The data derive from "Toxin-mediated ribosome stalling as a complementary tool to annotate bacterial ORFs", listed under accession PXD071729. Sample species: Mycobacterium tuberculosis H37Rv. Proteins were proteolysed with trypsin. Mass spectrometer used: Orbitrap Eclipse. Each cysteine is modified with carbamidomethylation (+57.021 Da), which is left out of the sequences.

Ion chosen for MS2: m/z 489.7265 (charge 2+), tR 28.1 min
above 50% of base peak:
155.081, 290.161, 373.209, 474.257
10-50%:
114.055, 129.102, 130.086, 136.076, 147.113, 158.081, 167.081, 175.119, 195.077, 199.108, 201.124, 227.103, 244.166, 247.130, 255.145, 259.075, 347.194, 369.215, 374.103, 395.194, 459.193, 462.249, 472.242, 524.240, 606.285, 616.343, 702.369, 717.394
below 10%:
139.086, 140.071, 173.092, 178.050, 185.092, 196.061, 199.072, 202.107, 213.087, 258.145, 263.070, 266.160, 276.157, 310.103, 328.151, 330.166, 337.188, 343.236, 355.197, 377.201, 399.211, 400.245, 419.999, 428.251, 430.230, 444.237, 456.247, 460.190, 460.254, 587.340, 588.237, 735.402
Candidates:
  EM(+15.99)DITPEK | 99%
Formula: C40H67N9O17S
Cleavages seen: 6 of 7
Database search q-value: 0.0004
Residues the ladder does not order: E1-M2
Matched peaks: y1 (147.11); y2 (276.16); y3 (373.21); y4 (474.26); y5 (587.34); y6 (702.37); y1-H2O (129.10); y1-NH3 (130.09); y2-H2O (258.15); y3-H2O (355.20); y4-H2O (456.25); b2-CH4SO (213.09); b2-H2O (259.08); b3-H2O (374.10); b5-H2O (588.24); internal-TPE (328.15); internal-DIT (330.17)